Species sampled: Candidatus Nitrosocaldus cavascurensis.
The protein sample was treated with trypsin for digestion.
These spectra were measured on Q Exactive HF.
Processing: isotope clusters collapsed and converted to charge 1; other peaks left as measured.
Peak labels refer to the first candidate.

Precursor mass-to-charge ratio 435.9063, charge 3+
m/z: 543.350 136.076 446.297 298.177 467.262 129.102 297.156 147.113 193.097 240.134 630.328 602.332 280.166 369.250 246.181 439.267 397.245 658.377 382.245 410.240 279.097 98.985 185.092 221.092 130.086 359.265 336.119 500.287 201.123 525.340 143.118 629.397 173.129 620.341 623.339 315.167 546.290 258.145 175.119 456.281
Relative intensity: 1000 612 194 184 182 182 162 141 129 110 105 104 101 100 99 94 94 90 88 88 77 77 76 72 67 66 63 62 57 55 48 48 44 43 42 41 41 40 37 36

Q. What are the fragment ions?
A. y(1) = 147.113 | y(2) = 246.181 | y(3) = 359.265 | y(4) = 446.297 | y(5) = 543.350 | y(6) = 658.377 | b(2) = 258.145 | b(3) = 315.167 | y(1)-H2O = 129.102 | y(1)-NH3 = 130.086 | y(5)-H2O = 525.340 | b(2)-H2O = 240.134 | b(3)-H2O = 297.156 | b(4)-H2O = 410.240 | b(5)-H2O = 467.262 | b(6)-H2O = 630.328 | int(SL-CO) = 173.129 | int(PS) = 185.092 | int(GY-CO) = 193.097 | int(SL) = 201.123 | int(GY) = 221.092 | int(YD) = 279.097 | int(PSL-H2O) = 280.166 | int(PSL) = 298.177 | int(GYD) = 336.119 | int(PSLV) = 397.245 | imm(Y) = 136.076

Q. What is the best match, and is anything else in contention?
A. EKGIGYDPSLVK 99%

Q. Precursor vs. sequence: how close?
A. -0.4 ppm, based on a calculated m/z of 435.9065.

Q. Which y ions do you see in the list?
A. y1, y2, y3, y4, y5 and y6.

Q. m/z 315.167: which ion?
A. m/z 315.167 corresponds to b(3), i.e. the first 3 residues (EKG), charge 1+.

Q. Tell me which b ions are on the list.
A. b2 and b3.